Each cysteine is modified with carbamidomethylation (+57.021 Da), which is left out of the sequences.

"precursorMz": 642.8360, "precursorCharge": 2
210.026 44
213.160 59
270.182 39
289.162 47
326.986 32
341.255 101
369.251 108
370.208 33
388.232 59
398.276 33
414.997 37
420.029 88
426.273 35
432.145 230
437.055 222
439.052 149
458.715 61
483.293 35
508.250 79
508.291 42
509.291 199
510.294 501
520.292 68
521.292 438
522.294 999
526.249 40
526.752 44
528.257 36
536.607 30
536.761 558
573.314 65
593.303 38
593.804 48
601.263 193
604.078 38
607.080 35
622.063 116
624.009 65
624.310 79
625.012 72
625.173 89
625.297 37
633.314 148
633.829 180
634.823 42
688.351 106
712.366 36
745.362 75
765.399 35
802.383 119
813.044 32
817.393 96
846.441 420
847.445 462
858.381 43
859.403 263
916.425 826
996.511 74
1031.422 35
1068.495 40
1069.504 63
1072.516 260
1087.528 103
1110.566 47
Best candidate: VIGVGGGGN[Deamidated]NAVNR (almost certain, 98%)
Molecular formula: C52H89N19O19
Calculated monoisotopic mass: 1283.6582 Da
Mass error: -0.6 ppm
Backbone bonds with an ion: 11 of 13
Neutral mass: 1283.657 Da
Order taken from the database: G8-N9, N10-A11
Fragment annotation: b2 = 213.160 | b3 = 270.182 | y2 = 289.162 | a4 = 341.255 | b4 = 369.251 | y3 = 388.232 | a5 = 398.276 | b5 = 426.273 | y10^2+ = 458.715 | b6 = 483.293 | y11^2+ = 508.250 | y12^2+ = 536.761 | y5 = 573.314 | y13^2+ = 593.303 | y13^2+ isotope = 593.804 | precursor-H2O^2+ = 633.829 | b9 = 712.366 | y7 = 745.362 | y8 = 802.383 | y9 = 859.403 | y10 = 916.425 | b12 = 996.511 | y12 = 1072.516 | b13 = 1110.566

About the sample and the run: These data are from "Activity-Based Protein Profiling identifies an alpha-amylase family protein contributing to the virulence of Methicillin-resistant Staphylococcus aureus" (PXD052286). The sample was obtained from Staphylococcus aureus. Sample conditions: strain: USA300 JE2; material: cells; medium: tryptic soy agar with 100 mM MgCl2; time: 24 h growth; extract: streptavidin enrichment of probe-labelled proteins. The protease here was trypsin. Tandem mass spectra were obtained on LTQ Orbitrap by means of CID fragmentation.